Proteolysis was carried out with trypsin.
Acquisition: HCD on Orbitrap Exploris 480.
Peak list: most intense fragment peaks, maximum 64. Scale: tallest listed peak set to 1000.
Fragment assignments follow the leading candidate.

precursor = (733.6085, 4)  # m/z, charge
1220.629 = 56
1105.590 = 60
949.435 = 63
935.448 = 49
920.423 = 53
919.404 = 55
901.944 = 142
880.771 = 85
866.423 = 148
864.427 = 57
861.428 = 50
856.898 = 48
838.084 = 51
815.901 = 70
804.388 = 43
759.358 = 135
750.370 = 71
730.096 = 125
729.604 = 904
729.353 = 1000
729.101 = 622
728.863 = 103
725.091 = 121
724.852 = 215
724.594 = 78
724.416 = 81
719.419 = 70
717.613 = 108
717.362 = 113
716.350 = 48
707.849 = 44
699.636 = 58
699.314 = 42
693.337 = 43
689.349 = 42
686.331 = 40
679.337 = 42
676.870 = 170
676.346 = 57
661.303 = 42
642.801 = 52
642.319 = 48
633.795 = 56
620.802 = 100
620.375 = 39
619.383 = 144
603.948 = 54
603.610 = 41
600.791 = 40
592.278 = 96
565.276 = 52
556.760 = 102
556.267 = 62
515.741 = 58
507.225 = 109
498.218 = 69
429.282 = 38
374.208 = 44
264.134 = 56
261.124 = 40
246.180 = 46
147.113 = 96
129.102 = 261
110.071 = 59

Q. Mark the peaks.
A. 147.113 [y1 +K] | 246.180 [y2 +V] | 619.383 [y5 +PYL] | 1105.590 [y10] | 1220.629 [y11 +D] | 679.337 [y12^2+ +H] | 815.901 [y15^2+ +ICG] | 866.423 [y16^2+ +T] | 901.944 [y17^2+ +A] | 716.350 [y21^3+] | 880.771 [y25^3+] | 515.741 [b9^2+] | 565.276 [b10^2+ +V] | 600.791 [b11^2+ +A] | 707.849 [b13^2+ +TI] | 759.358 [b14^2+ +C] | 129.102 [y1-18] | 507.225 [b9-17^2+] | 556.267 [b10-18^2+] | 556.760 [b10-17^2+] | 592.278 [b11-17^2+] | 642.319 [b12-18^2+] | 642.801 [b12-17^2+] | 750.370 [b14-18^2+] | 264.134 [a2] | 729.101 [precursor-18^4+] | 729.353 [precursor-17^4+] | 261.124 [int(PY)] | 374.208 [int(PYL)] | 110.071 [imm. H] | 729.604 [precursor-17^4+ isotope]

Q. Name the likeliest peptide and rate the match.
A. QYEHRASGTVATICGHDGDDAKPYLVK
Posterior probability: 99%

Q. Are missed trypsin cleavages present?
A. Cleavage did not occur after R5; the total is 1.